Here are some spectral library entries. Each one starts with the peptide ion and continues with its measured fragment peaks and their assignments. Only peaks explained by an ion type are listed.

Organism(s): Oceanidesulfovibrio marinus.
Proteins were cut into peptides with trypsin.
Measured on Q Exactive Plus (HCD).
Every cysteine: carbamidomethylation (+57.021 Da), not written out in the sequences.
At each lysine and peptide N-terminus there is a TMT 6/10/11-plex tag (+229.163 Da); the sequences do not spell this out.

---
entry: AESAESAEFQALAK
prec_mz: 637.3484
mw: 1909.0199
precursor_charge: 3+
ms2:
  - {mz: 447.312, intensity: 999, label: "y2"}
  - {mz: 120.081, intensity: 913, label: "immonium F"}
  - {mz: 1004.473, intensity: 653, label: "b8"}
  - {mz: 560.396, intensity: 605, label: "y3"}
  - {mz: 376.275, intensity: 571, label: "y1"}
  - {mz: 631.433, intensity: 529, label: "y4"}
  - {mz: 276.134, intensity: 324, label: "internal FQ"}
  - {mz: 717.361, intensity: 249, label: "b5"}
  - {mz: 875.431, intensity: 225, label: "b7"}
  - {mz: 804.393, intensity: 180, label: "b6"}
  - {mz: 786.382, intensity: 166, label: "b6-H2O"}
  - {mz: 759.492, intensity: 127, label: "y5"}
  - {mz: 201.087, intensity: 121, label: "internal AE"}
  - {mz: 588.319, intensity: 119, label: "b4"}
  - {mz: 230.170, intensity: 117, label: "tag ion"}
  - {mz: 102.055, intensity: 115, label: "immonium E"}
  - {mz: 1151.541, intensity: 93, label: "b9"}
  - {mz: 259.107, intensity: 88, label: "internal EF-H2O"}
  - {mz: 857.420, intensity: 77, label: "b7-H2O"}
  - {mz: 101.071, intensity: 76, label: "immonium Q"}
  - {mz: 288.118, intensity: 75, label: "internal ESA"}
  - {mz: 347.170, intensity: 68, label: "internal FQA"}
  - {mz: 742.465, intensity: 66, label: "y5-NH3"}
  - {mz: 159.076, intensity: 59, label: "internal SA"}
  - {mz: 200.103, intensity: 52, label: "internal QA"}
  - {mz: 430.249, intensity: 44, label: "b2"}
  - {mz: 906.559, intensity: 43, label: "y6"}
  - {mz: 976.479, intensity: 37, label: "a8"}
  - {mz: 517.280, intensity: 34, label: "b3"}
  - {mz: 157.133, intensity: 32, label: "internal AL-CO"}
  - {mz: 249.123, intensity: 31, label: "internal EF-CO"}
  - {mz: 277.118, intensity: 28, label: "internal EF"}
  - {mz: 185.128, intensity: 27, label: "internal AL"}
  - {mz: 270.108, intensity: 24, label: "internal ESA-H2O"}
  - {mz: 986.461, intensity: 23, label: "b8-H2O"}
  - {mz: 847.433, intensity: 22, label: "a7"}
  - {mz: 570.309, intensity: 21, label: "b4-H2O"}
Certainty: confident

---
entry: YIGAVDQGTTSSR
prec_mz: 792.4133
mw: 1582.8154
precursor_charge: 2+
ms2:
  - {mz: 230.170, intensity: 999, label: "tag ion"}
  - {mz: 736.359, intensity: 523, label: "y7"}
  - {mz: 393.233, intensity: 484, label: "b1"}
  - {mz: 848.471, intensity: 413, label: "b6"}
  - {mz: 175.119, intensity: 313, label: "y1"}
  - {mz: 783.909, intensity: 275, label: "prec-H2O^2 M+1"}
  - {mz: 506.317, intensity: 252, label: "b2"}
  - {mz: 1078.512, intensity: 193, label: "y11"}
  - {mz: 1191.598, intensity: 176, label: "y12"}
  - {mz: 365.239, intensity: 166, label: "a1"}
  - {mz: 783.410, intensity: 166, label: "prec-H2O^2"}
  - {mz: 286.138, intensity: 132, label: "internal AVD"}
  - {mz: 634.375, intensity: 126, label: "b4"}
  - {mz: 733.445, intensity: 122, label: "b5"}
  - {mz: 563.339, intensity: 79, label: "b3"}
  - {mz: 478.323, intensity: 59, label: "a2"}
  - {mz: 851.385, intensity: 58, label: "y8"}
Certainty: confident

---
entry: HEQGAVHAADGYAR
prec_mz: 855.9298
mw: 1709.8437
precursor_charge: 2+
ms2:
  - {mz: 466.240, intensity: 999, label: "y4"}
  - {mz: 230.170, intensity: 331, label: "tag ion"}
  - {mz: 1245.618, intensity: 290, label: "b10"}
  - {mz: 367.229, intensity: 281, label: "b1"}
  - {mz: 847.422, intensity: 212, label: "prec-NH3^2"}
  - {mz: 175.119, intensity: 204, label: "y1"}
  - {mz: 496.271, intensity: 201, label: "b2"}
  - {mz: 846.923, intensity: 149, label: "prec-H2O^2"}
  - {mz: 851.457, intensity: 139, label: "b6"}
  - {mz: 624.330, intensity: 116, label: "b3"}
  - {mz: 1344.628, intensity: 115, label: "y13"}
  - {mz: 1215.586, intensity: 105, label: "y12"}
  - {mz: 860.400, intensity: 103, label: "y8"}
  - {mz: 752.389, intensity: 102, label: "b5"}
  - {mz: 339.234, intensity: 97, label: "a1"}
  - {mz: 1087.528, intensity: 94, label: "y11"}
  - {mz: 723.341, intensity: 83, label: "y7"}
  - {mz: 988.516, intensity: 59, label: "b7"}
  - {mz: 652.304, intensity: 53, label: "y6"}
  - {mz: 681.351, intensity: 50, label: "b4"}
  - {mz: 494.764, intensity: 46, label: "b7^2"}
  - {mz: 651.824, intensity: 44, label: "b11^2"}
  - {mz: 1059.549, intensity: 43, label: "b8"}
  - {mz: 959.469, intensity: 42, label: "y9"}
  - {mz: 530.280, intensity: 41, label: "b8^2"}
  - {mz: 581.267, intensity: 40, label: "y5"}
  - {mz: 623.310, intensity: 38, label: "b10^2"}
  - {mz: 1536.725, intensity: 35, label: "b13"}
  - {mz: 769.375, intensity: 34, label: "b13^2 M+1"}
  - {mz: 733.856, intensity: 31, label: "b12^2 M+1"}
  - {mz: 768.874, intensity: 27, label: "b13^2"}
  - {mz: 246.156, intensity: 25, label: "y2"}
  - {mz: 468.278, intensity: 24, label: "a2"}
  - {mz: 565.798, intensity: 23, label: "b9^2"}
  - {mz: 110.071, intensity: 22, label: "immonium H"}
  - {mz: 1198.564, intensity: 22, label: "y12-NH3"}
  - {mz: 733.353, intensity: 22, label: "b12^2"}
  - {mz: 229.129, intensity: 22, label: "y2-NH3"}
  - {mz: 112.087, intensity: 21, label: "immonium R-NH3"}
  - {mz: 1030.510, intensity: 20, label: "y10"}
  - {mz: 1130.590, intensity: 19, label: "b9"}
Certainty: confident